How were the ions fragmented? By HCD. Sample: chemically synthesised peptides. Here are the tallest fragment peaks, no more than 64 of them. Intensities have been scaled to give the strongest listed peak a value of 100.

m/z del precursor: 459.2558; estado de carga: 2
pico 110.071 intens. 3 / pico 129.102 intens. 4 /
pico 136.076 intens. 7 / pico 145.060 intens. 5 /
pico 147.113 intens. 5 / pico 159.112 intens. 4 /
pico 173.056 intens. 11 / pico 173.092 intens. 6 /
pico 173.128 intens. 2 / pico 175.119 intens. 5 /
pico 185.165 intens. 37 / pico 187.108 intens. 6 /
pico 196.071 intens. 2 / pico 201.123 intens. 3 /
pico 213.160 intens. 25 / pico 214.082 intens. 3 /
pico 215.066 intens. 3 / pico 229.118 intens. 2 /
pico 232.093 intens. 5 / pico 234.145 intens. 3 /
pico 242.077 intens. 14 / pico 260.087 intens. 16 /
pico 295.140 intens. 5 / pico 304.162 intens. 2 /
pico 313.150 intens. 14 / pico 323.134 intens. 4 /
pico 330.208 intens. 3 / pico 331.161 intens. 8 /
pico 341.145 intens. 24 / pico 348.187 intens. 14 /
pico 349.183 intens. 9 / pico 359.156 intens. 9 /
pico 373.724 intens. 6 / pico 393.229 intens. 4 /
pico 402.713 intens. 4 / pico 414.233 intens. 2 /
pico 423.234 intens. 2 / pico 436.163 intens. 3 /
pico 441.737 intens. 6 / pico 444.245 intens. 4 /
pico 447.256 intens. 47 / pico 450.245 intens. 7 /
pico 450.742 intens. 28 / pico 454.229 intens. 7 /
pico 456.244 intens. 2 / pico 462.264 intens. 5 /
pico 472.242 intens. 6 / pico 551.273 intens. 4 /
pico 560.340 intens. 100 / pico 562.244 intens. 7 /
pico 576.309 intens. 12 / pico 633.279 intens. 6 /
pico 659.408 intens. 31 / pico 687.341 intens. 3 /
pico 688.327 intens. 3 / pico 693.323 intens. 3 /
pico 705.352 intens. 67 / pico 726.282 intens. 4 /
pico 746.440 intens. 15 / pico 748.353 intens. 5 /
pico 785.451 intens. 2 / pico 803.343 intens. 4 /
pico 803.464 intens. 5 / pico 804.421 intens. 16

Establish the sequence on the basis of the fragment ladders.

The neutral mass is 916.497 Da for the 2+ precursor at m/z 459.2558.

Reading the y ions from the C-terminus, with water plus a proton (19.018) as the start:
y1 147.113: +128.095 = K
y2 234.145: +87.032 = S
y3 348.187: +114.042 = N
y4 447.256: +99.069 = V
y5 560.340: +113.084 = L/I
y6 659.408: +99.068 = V
y7 746.440: +87.032 = S
y8 803.464: +57.024 = G
From the end of the y ladder to the whole peptide (MH+): 114.04 = N

Peptide match NGSVIVNSK; calc. mass 916.498 Da. The masses do not tell L from I, so that choice is not read from the ladders.

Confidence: 0.99
Annotated peaks:
m/z 560.340: y5
m/z 447.256: y4
m/z 185.165: int VI-CO
m/z 659.408: y6
m/z 450.742: prec-NH3 2+
m/z 213.160: int VI
m/z 341.145: b4-NH3
m/z 746.440: y7
m/z 348.187: y3
m/z 242.077: b3-NH3
m/z 331.161: y3-NH3
m/z 454.229: b5-NH3
m/z 187.108: int SV
m/z 373.724: y7 2+
m/z 803.464: y8
m/z 145.060: int GS
m/z 147.113: y1
m/z 393.229: y8-H2O 2+
m/z 159.112: int SV-CO
m/z 129.102: y1-H2O
m/z 234.145: y2
m/z 330.208: y6 2+
m/z 414.233: int IVNS
m/z 785.451: y8-H2O